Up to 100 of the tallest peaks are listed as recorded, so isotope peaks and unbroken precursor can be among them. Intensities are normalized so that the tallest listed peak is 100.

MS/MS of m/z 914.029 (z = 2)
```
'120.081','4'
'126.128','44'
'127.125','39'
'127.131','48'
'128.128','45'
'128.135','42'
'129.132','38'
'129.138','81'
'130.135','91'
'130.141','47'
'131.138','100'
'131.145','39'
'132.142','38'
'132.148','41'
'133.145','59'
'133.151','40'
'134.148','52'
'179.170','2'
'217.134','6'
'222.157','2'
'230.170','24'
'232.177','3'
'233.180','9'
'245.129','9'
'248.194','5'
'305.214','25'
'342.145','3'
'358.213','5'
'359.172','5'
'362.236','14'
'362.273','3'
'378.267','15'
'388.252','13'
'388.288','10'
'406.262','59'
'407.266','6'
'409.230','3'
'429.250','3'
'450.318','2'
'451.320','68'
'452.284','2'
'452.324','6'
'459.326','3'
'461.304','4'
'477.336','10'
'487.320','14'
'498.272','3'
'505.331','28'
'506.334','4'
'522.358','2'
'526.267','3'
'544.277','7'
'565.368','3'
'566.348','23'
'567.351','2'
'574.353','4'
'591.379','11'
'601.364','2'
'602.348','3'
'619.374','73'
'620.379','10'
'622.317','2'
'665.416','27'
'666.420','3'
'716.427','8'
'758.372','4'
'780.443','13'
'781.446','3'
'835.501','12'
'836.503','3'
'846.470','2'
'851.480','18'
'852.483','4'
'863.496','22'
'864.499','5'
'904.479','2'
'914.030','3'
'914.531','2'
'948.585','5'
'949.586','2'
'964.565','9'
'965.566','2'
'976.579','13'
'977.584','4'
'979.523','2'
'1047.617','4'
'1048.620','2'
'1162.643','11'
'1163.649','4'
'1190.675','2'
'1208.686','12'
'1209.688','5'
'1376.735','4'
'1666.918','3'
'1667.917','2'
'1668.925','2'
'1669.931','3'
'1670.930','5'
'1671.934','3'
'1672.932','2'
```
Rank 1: [TMTpro]-TVNPFLADVDK[TMTpro]
Confidence: high
Modifications: a TMTpro tag on the N-terminus and a TMTpro tag on K11; Elemental formula: C71[13C]14H137N15[15N]4O24; Theoretical neutral mass: 1826.0435 Da; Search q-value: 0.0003; Species: Rattus norvegicus
Peak annotations:
mz,ion
451.320,y1
566.348,y2
665.416,y3
780.443,y4
851.480,y5
964.565,y6
1208.686,y8
406.262,b1
505.331,b2
619.374,b3
716.427,b4
863.496,b5
976.579,b6
1047.617,b7
1162.643,b8
1376.735,b10
1190.675,y8-H2O
487.320,b2-H2O
601.364,b3-H2O
602.348,b3-NH3
846.470,b5-NH3
378.267,a1
477.336,a2
591.379,a3
835.501,a5
948.585,a6
914.030,precursor^2+
217.134,internal PF-CO
245.129,internal PF
358.213,internal PFL
359.172,internal NPF
429.250,internal PFLA
544.277,internal PFLAD
120.081,F immonium
305.214,cleaved tag
126.128,tag reporter
127.125,tag reporter
127.131,tag reporter
128.128,tag reporter
128.135,tag reporter
129.132,tag reporter
129.138,tag reporter
130.135,tag reporter
130.141,tag reporter
131.138,tag reporter
131.145,tag reporter
132.142,tag reporter
132.148,tag reporter
133.145,tag reporter
133.151,tag reporter
134.148,tag reporter
407.266,b1 13C
452.324,y1 13C
506.334,b2 13C
567.351,y2 13C
620.379,b3 13C
666.420,y3 13C
781.446,y4 13C
836.503,a5 13C
852.483,y5 13C
864.499,b5 13C
914.531,precursor^2+ 13C
949.586,a6 13C
965.566,y6 13C
977.584,b6 13C
1048.620,b7 13C
1163.649,b8 13C
1209.688,y8 13C

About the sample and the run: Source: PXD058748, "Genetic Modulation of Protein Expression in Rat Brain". organism=Rattus norvegicus. Recorded for this sample: material: whole brain. Protein cleavage by trypsin. Fragmentation: HCD; instrument: Orbitrap Fusion.